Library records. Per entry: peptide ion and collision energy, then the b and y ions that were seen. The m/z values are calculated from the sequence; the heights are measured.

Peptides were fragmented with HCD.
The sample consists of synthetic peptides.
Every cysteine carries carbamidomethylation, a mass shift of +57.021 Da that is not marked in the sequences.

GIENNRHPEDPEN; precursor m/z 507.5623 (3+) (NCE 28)
133.061 67 y1
171.113 3 b2
359.156 1 y3
411.204 2 b7²⁺
459.731 1 b8²⁺
497.223 3 y8²⁺
524.252 9 b9²⁺
581.765 100 b10²⁺
630.292 32 b11²⁺
684.342 4 b6
694.813 70 b12²⁺
821.401 20 b7
1047.497 2 b9
1162.524 7 b10

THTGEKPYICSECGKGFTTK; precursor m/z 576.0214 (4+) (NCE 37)
147.113 22 y1
175.108 1 y3²⁺
239.114 100 b2
248.160 16 y2
277.153 2 y5²⁺
340.162 12 b3
341.200 1 y6²⁺
349.208 10 y3
369.711 3 y7²⁺
376.190 2 b7²⁺
397.183 3 b4
449.726 9 y8²⁺
457.722 3 b8²⁺
496.277 4 y4
514.264 5 b9²⁺
526.226 9 b5
549.922 5 y14³⁺
553.298 29 y5
557.763 5 y10²⁺
592.620 2 y15³⁺
594.279 1 b10²⁺
637.779 27 y11²⁺
654.321 6 b6
681.393 6 y6
685.308 2 b18³⁺
688.324 6 y18³⁺
694.321 12 y12²⁺
702.317 1 b12²⁺
738.414 15 y7
775.853 6 y13²⁺
810.843 1 b14²⁺
824.379 18 y14²⁺
898.445 12 y8
914.437 2 b8
1027.488 5 y9
1114.520 14 y10
1274.550 10 y11
1387.634 2 y12
1550.698 1 y13

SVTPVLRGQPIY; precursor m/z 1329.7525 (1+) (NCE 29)
288.155 5 b3
295.165 4 y2
392.218 22 y3
484.277 19 b5
520.277 5 y4
597.361 17 b6
733.399 13 y6
753.462 100 b7
810.483 49 b8
846.483 12 y7
938.542 57 b9
945.552 6 y8
1042.604 29 y9
1148.679 47 b11

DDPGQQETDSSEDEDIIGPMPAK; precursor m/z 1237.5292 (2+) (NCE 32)
147.113 7 y1
218.150 3 y2
315.203 67 y3
328.114 2 b3
385.135 3 b4
446.243 4 y4
513.194 12 b5
543.296 20 y5
600.317 100 y6
641.253 12 b6
713.401 30 y7
770.295 10 b7
826.486 17 y8
871.343 4 b8
941.512 5 y9
986.370 2 b9
1070.555 10 y10
1073.402 3 b10
1122.502 35 y21²⁺
1185.582 10 y11
1314.625 8 y12
1401.657 10 y13
1488.689 18 y14
1603.716 11 y15
1704.763 14 y16
1833.806 7 y17

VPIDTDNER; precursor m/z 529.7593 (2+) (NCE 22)
175.119 1 y1
197.128 8 b2
310.213 3 b3
418.204 2 y3
425.239 2 b4
431.699 3 y7²⁺
480.225 100 y8²⁺
526.287 1 b5
533.231 1 y4
634.279 4 y5
641.314 1 b6
749.306 15 y6
862.390 16 y7
884.400 1 b8
959.443 5 y8

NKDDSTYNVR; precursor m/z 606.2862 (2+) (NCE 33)
175.119 19 y1
243.145 12 b2
274.187 2 y2
358.172 10 b3
388.230 6 y3
473.199 6 b4
549.265 32 y9²⁺
551.294 9 y4
560.231 1 b5
652.341 10 y5
739.373 32 y6
854.400 44 y7
969.427 100 y8
1097.522 1 y9

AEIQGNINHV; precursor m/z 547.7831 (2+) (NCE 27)
118.086 1 y1
201.087 68 b2
255.145 8 y2
314.171 19 b3
369.188 13 y3
391.201 13 y7²⁺
442.230 6 b4
447.743 47 y8²⁺
482.272 6 y4
499.251 2 b5
512.265 2 y9²⁺
596.315 8 y5
613.294 1 b6
653.337 100 y6
726.378 2 b7
781.395 48 y7
894.479 39 y8

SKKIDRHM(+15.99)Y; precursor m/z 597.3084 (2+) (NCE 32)
216.134 37 b2
433.254 24 b7²⁺
457.313 24 b4
489.745 73 y7²⁺
506.771 23 b8²⁺
737.304 51 y5
850.388 100 y6
978.483 78 y7

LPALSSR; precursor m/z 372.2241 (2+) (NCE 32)
175.119 7 y1
211.144 5 b2
231.637 1 y4²⁺
262.151 3 y2
282.181 5 b3
315.682 51 y6²⁺
349.183 21 y3
395.265 1 b4
462.267 54 y4
533.304 100 y5
630.357 36 y6